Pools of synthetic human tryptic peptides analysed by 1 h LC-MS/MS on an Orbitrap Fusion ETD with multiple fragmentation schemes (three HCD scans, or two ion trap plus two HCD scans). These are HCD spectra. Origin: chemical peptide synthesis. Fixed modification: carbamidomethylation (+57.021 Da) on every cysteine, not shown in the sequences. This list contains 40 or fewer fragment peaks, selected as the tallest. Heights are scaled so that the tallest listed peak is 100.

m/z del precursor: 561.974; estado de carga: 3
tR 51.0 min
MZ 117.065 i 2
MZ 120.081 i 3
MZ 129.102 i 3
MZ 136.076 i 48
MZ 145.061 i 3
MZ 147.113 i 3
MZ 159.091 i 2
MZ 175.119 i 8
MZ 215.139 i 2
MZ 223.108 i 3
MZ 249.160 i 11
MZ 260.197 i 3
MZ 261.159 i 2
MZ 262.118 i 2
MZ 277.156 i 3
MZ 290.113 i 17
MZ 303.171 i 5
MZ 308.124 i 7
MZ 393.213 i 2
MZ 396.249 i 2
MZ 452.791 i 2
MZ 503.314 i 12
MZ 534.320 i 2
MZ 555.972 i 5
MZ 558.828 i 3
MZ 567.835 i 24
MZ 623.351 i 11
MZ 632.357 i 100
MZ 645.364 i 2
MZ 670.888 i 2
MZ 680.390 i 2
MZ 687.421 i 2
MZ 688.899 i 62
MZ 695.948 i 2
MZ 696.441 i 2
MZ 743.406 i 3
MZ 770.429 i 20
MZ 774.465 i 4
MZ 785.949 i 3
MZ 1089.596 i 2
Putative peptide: GSYIEETLSLRFLR
Confidence: almost certain
Could also be: none
Mods: none; Calculated monoisotopic mass: 1682.8992 Da; Share of listed intensity explained: 90%; Backbone bonds with an ion: 8 of 13; Order not shown by the fragments: G1-S2, S9-L13
Fragment ions:
MZ 117.065 i 2 label a(2)
MZ 120.081 i 3 label immonium F
MZ 129.102 i 3 label unassigned
MZ 136.076 i 48 label immonium Y
MZ 145.061 i 3 label b(2)
MZ 147.113 i 3 label unassigned
MZ 159.091 i 2 label unassigned
MZ 175.119 i 8 label y(1)
MZ 215.139 i 2 label int TL
MZ 223.108 i 3 label unassigned
MZ 249.160 i 11 label int YI-CO
MZ 260.197 i 3 label unassigned
MZ 261.159 i 2 label int FL
MZ 262.118 i 2 label unassigned
MZ 277.156 i 3 label int YI
MZ 290.113 i 17 label b(3)-H2O
MZ 303.171 i 5 label unassigned
MZ 308.124 i 7 label b(3)
MZ 393.213 i 2 label unassigned
MZ 396.249 i 2 label y(6)++
MZ 452.791 i 2 label y(7)++
MZ 503.314 i 12 label y(8)++
MZ 534.320 i 2 label unassigned
MZ 555.972 i 5 label precursor-H2O+++
MZ 558.828 i 3 label y(9)-H2O++
MZ 567.835 i 24 label y(9)++
MZ 623.351 i 11 label y(10)-H2O++
MZ 632.357 i 100 label y(10)++
MZ 645.364 i 2 label unassigned
MZ 670.888 i 2 label unassigned
MZ 680.390 i 2 label y(11)-NH3++
MZ 687.421 i 2 label unassigned
MZ 688.899 i 62 label y(11)++
MZ 695.948 i 2 label unassigned
MZ 696.441 i 2 label unassigned
MZ 743.406 i 3 label unassigned
MZ 770.429 i 20 label y(12)++
MZ 774.465 i 4 label y(6)-NH3
MZ 785.949 i 3 label unassigned
MZ 1089.596 i 2 label unassigned